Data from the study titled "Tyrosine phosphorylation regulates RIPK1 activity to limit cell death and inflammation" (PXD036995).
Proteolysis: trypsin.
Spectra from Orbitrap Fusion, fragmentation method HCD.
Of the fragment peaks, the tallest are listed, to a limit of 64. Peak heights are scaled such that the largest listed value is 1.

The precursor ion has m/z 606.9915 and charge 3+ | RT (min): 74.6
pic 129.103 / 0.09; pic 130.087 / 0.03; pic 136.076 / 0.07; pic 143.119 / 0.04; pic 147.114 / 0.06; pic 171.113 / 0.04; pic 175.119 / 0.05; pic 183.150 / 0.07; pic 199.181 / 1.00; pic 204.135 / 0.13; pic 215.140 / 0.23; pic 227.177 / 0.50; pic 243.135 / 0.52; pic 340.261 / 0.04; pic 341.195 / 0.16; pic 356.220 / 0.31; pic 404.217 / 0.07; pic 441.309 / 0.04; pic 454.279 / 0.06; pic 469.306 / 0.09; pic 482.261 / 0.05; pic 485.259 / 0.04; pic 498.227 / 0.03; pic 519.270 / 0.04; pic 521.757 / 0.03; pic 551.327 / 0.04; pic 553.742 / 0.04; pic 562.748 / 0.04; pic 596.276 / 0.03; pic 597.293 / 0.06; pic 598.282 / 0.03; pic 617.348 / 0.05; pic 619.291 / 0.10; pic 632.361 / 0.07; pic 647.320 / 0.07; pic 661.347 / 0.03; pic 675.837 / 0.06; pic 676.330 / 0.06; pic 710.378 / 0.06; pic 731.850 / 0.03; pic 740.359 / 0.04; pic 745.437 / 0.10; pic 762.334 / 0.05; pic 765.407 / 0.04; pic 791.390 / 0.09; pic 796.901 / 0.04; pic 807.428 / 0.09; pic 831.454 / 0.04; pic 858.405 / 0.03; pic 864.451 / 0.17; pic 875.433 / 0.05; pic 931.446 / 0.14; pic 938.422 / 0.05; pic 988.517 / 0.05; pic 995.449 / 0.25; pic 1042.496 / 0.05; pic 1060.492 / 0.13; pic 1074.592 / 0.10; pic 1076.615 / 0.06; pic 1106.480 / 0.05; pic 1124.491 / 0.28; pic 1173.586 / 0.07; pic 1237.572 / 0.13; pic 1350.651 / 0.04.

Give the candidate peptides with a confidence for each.
IILEIIEGM(ox)C(pam)YLHGK
Match probability: 0.90

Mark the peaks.
* 129.103 = y(1)-H2O
* 130.087 = y(1)-NH3
* 136.076 = immonium Y
* 147.114 = y(1)
* 199.181 = a(2)
* 204.135 = y(2)
* 215.140 = int. LE-CO
* 227.177 = b(2)
* 243.135 = int. LE
* 340.261 = b(3)
* 341.195 = y(3)
* 356.220 = int. ILE
* 441.309 = a(4)
* 454.279 = y(4)
* 469.306 = b(4)
* 485.259 = int. EIIE
* 498.227 = y(8)++
* 553.742 = y(9)-H2O++
* 562.748 = y(9)++
* 617.348 = y(5)
* 619.291 = y(10)++
* 675.837 = y(11)++
* 731.850 = y(12)-NH3++
* 740.359 = y(12)++
* 791.390 = y(6)
* 796.901 = y(13)++
* 931.446 = y(8)-CH4SO
* 938.422 = y(7)
* 995.449 = y(8)
* 1060.492 = y(9)-CH4SO
* 1106.480 = y(9)-H2O
* 1124.491 = y(9)
* 1237.572 = y(10)
* 1350.651 = y(11)

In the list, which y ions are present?
y1, y2, y3, y4, y5, y6, y7, y8, y9, y10, y11, y12 and y13.